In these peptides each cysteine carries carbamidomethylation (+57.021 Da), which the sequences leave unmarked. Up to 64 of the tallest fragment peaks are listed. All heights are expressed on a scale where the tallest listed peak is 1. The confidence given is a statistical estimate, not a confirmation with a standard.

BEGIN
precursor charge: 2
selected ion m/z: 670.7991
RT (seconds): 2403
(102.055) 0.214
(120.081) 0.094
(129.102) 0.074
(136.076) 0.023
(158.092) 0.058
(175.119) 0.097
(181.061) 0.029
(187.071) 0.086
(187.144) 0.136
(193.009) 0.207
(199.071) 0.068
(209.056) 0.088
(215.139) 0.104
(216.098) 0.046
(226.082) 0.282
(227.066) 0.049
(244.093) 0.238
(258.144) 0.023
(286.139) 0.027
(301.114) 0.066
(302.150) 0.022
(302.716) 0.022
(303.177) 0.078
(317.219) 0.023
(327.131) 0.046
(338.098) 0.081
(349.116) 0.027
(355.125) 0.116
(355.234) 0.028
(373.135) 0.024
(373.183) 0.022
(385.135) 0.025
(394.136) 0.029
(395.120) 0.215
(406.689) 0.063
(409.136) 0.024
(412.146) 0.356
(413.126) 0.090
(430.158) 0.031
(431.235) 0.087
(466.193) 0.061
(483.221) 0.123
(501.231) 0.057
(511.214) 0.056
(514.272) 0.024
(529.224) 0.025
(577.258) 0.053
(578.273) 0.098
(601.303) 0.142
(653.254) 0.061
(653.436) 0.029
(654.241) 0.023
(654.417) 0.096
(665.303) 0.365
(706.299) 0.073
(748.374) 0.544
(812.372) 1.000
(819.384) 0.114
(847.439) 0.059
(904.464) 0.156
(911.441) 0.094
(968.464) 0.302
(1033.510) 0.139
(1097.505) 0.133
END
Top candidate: ENEGVFSM[Oxidation]QQR
Probability correct: 99%
Molecular formula: C54H85N17O21S
Mass error: +0.7 ppm
Bonds covered: 9 of 10
Protein: Myeloperoxidase (MPO, P05164)
Protein positions: 681-691
Protein's organism: Homo sapiens
Stretches of unproven order: E1-N2
Peak identities: {"a1": 102.055, "imm F": 120.081, "y1-17": 158.092, "y1": 175.119, "EG internal": 187.071, "a2": 216.098, "b2-18": 226.082, "b2-17": 227.066, "b2": 244.093, "EGV internal": 286.139, "NEG internal": 301.114, "y2": 303.177, "b3-18": 355.125, "b3": 373.135, "y6(2+)": 406.689, "b4-18": 412.146, "b4-17": 413.126, "b4": 430.158, "y3": 431.235, "a5": 501.231, "b5-18": 511.214, "y4-64": 514.272, "b5": 529.224, "y4": 578.273, "y5-64": 601.303, "y5": 665.303, "y6-64": 748.374, "y6": 812.372, "y7-64": 847.439, "y8-64": 904.464, "y7": 911.441, "y8": 968.464, "y9-64": 1033.510, "y9": 1097.505}

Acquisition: The sample was obtained from Homo sapiens. Sample conditions: material: saliva; clinical group: healthy; fraction: 3. Precursor fragmentation: HCD.